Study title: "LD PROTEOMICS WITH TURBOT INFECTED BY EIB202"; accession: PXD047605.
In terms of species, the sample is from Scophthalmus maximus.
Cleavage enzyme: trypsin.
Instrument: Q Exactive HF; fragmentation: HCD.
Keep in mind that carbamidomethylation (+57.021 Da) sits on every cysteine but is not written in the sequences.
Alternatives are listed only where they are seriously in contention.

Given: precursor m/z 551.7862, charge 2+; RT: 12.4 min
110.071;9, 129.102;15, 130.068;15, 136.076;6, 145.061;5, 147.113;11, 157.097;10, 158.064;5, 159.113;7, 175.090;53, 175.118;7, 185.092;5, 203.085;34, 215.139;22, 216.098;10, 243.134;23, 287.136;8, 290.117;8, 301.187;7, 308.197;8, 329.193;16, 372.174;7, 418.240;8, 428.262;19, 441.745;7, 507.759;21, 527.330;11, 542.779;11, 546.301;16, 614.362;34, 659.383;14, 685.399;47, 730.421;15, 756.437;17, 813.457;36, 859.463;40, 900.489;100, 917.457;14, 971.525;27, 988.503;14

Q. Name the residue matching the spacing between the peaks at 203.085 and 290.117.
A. The interval measures 87.032 and matches serine (S), residue mass 87.032.

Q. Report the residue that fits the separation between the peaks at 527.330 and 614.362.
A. With a residue mass of 87.032, serine (S) matches the gap of 87.032.

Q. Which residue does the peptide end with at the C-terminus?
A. It is arginine (R).

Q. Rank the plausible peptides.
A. MASGAASVVGPR, probability 99%

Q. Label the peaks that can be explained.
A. 129.102 = internal VG-CO | 145.061 = internal SG | 157.097 = internal VG | 175.090 = a2 | 175.118 = y1 | 203.085 = b2 | 216.098 = internal ASG | 287.136 = internal ASGA | 290.117 = b3 | 329.193 = y3 | 428.262 = y4 | 441.745 = y10-H2O²⁺ | 527.330 = y5 | 542.779 = precursor-H2O²⁺ | 614.362 = y6 | 685.399 = y7 | 756.437 = y8 | 813.457 = y9 | 900.489 = y10 | 971.525 = y11

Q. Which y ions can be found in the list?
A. y1, y3, y4, y5, y6, y7, y8, y9, y10 and y11.

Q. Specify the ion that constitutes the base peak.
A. The ion y10 accounts for m/z 900.489: the last 10 residues (SGAASVVGPR), charge 1+.